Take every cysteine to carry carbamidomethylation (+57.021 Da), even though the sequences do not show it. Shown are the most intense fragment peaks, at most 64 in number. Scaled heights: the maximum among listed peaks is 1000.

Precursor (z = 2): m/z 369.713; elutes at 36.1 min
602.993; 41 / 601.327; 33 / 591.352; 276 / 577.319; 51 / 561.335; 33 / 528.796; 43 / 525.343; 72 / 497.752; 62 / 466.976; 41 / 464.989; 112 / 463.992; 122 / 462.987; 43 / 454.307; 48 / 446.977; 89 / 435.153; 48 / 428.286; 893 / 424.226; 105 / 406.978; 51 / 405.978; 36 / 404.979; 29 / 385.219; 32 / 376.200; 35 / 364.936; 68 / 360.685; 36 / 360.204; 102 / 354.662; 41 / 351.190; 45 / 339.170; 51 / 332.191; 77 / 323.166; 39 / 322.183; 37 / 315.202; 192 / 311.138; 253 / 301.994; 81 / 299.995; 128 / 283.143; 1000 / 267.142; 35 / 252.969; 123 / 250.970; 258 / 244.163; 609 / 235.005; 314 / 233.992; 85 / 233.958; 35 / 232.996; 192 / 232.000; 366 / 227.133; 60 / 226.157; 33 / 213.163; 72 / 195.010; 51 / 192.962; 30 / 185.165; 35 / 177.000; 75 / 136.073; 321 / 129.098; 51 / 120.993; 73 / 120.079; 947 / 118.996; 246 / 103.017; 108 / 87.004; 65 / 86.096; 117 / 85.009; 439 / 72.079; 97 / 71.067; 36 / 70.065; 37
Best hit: no peptide assigned

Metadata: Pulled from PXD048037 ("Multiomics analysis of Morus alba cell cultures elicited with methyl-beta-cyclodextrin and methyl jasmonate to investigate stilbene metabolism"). Sample species: Morus alba. Sample details: material: suspension culture cells; extract: total protein, phenol extraction, tryptic digest; treatment: control (unelicited); time: 72 h. Proteolysis: trypsin. Fragmentation was carried out by CID, with 6550 iFunnel Q-TOF LC/MS as the instrument.